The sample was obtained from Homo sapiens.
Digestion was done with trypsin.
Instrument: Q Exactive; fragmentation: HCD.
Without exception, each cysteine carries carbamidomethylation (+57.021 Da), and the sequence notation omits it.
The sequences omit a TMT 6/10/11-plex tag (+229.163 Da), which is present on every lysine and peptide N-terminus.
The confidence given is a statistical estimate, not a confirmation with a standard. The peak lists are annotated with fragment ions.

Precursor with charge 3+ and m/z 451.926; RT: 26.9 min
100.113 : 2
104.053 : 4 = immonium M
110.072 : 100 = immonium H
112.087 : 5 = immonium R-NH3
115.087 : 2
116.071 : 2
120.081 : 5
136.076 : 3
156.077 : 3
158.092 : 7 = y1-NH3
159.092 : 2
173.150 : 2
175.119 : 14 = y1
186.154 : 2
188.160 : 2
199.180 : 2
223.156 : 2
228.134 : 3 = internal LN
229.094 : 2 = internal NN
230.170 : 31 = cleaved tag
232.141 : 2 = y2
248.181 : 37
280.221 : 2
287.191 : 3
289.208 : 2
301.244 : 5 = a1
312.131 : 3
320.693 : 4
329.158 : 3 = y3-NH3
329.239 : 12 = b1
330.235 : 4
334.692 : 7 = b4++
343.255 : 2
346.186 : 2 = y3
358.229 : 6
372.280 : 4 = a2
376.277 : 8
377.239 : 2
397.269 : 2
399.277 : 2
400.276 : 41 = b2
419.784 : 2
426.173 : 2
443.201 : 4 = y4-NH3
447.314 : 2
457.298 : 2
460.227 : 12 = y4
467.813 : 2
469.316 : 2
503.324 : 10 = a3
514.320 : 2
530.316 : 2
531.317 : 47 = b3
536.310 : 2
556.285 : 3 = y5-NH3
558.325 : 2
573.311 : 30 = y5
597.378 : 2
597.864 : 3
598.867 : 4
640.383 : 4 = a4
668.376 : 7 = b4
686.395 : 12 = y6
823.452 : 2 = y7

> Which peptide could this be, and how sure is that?
VAMHILNNGR - 99%

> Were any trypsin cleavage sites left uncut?
Zero.

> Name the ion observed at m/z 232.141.
Assignment for m/z 232.141: y2, i.e. the last 2 residues (GR), charge 1+.

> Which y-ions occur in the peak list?
y1, y2, y3, y4, y5, y6 and y7.

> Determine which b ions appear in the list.
b1, b2, b3 and b4.